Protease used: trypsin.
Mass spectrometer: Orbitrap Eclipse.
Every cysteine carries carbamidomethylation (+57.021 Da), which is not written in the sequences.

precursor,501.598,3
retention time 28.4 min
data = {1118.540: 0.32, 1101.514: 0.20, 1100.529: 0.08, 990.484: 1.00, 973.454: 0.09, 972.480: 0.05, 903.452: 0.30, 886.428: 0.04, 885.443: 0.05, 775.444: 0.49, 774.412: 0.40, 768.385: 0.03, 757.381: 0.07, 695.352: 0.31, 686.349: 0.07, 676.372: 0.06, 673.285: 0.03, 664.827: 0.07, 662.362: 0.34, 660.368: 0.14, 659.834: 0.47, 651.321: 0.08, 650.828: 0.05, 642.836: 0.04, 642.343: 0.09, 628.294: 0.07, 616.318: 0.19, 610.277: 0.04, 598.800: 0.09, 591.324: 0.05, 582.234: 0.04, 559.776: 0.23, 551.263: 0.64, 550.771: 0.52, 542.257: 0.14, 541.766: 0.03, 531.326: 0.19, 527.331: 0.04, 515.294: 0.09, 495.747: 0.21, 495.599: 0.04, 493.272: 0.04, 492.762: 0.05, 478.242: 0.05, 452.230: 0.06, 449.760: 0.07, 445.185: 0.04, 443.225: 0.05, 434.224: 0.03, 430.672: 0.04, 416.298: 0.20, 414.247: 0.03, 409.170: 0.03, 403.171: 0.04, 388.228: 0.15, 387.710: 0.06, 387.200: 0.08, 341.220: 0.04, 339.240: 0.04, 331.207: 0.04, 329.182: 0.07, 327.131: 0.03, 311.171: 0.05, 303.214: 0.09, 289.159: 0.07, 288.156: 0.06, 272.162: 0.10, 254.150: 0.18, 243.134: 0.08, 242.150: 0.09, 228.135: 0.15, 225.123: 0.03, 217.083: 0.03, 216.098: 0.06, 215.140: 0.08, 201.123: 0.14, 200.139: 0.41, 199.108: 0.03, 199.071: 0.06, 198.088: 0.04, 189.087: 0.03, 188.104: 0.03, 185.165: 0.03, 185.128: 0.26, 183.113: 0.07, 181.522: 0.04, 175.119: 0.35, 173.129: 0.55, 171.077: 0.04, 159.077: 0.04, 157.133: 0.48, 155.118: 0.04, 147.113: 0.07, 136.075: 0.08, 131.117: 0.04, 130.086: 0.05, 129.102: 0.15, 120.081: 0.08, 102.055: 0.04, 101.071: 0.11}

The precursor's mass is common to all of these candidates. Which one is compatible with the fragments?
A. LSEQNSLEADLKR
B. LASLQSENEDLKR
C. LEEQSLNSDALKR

Chosen: B (LASLQSENEDLKR). Matches (b and y ions) = 8 for A, 18 for B and 6 for C.

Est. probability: 0.99
Peak annotations:
101.071 → immonium Q
102.055 → immonium E
157.133 → a2+
159.077 → internal-AS
173.129 → internal-SL-CO
175.119 → y1+
183.113 → internal-SL-H2O
185.128 → b2+
188.104 → internal-QS-CO
189.087 → internal-SE-CO
198.088 → internal-QS-H2O
199.071 → internal-SE-H2O
200.139 → y3-NH3++
201.123 → internal-SL
216.098 → internal-QS
217.083 → internal-SE
242.150 → internal-LQ
254.150 → b3-H2O+
272.162 → b3+
303.214 → y2+
311.171 → internal-SLQ-H2O
329.182 → internal-SLQ
387.710 → y6++
416.298 → y3+
443.225 → y7-H2O++
452.230 → y7++
495.599 → precursor-H2O+++
495.747 → y8++
531.326 → y4+
550.771 → y9-H2O++
551.263 → y9-NH3++
559.776 → y9++
616.318 → y10++
650.828 → y11-H2O++
651.321 → y11-NH3++
659.834 → y11++
660.368 → y5+
686.349 → y12-H2O++
695.352 → y12++
757.381 → y6-NH3+
774.412 → y6+
885.443 → y7-H2O+
886.428 → y7-NH3+
903.452 → y7+
973.454 → y8-NH3+
990.484 → y8+
1100.529 → y9-H2O+
1101.514 → y9-NH3+
1118.540 → y9+